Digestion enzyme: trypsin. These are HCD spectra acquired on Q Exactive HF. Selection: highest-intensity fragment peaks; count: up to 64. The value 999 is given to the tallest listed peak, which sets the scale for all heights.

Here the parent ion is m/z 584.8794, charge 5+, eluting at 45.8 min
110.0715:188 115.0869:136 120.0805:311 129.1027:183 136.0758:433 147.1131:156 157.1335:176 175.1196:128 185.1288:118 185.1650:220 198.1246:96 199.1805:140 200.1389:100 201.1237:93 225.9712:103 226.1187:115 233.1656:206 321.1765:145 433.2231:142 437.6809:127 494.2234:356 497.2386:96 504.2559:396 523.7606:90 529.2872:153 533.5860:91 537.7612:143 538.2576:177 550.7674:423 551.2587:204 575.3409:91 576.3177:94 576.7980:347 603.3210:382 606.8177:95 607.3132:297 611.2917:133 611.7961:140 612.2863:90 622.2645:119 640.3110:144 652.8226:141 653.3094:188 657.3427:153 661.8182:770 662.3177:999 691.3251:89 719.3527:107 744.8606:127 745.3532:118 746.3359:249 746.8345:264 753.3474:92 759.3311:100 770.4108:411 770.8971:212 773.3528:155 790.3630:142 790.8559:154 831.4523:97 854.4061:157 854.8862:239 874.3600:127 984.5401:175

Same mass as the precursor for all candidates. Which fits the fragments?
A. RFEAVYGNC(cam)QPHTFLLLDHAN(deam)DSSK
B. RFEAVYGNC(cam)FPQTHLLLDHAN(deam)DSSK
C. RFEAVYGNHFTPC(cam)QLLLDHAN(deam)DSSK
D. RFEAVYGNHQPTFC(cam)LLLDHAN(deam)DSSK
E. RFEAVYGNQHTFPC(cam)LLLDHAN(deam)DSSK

C (RFEAVYGNHFTPC(cam)QLLLDHAN(deam)DSSK).

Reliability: 0.95
Labelled peaks: Imm-H 110.0715; Imm-F 120.0805; y1-H2O+ 129.1027; Imm-Y 136.0758; y1+ 147.1131; y3+ 321.1765; b3+ 433.2231; y8++ 437.6809; y9++ 494.2234; b4+ 504.2559; y14+++ 533.5860; b9++ 537.7612; b9++ isotope 538.2576; y10++ 550.7674; b5+ 603.3210; y11++ 607.3132; b10++ 611.2917; b10++ isotope 611.7961; y6+ 622.2645; b11-H2O++ 652.8226; b11-NH3++ 653.3094; b11++ 661.8182; y12-H2O++ 662.3177; y7+ 759.3311; y20+++ 773.3528; b13++ 790.3630; y8+ 874.3600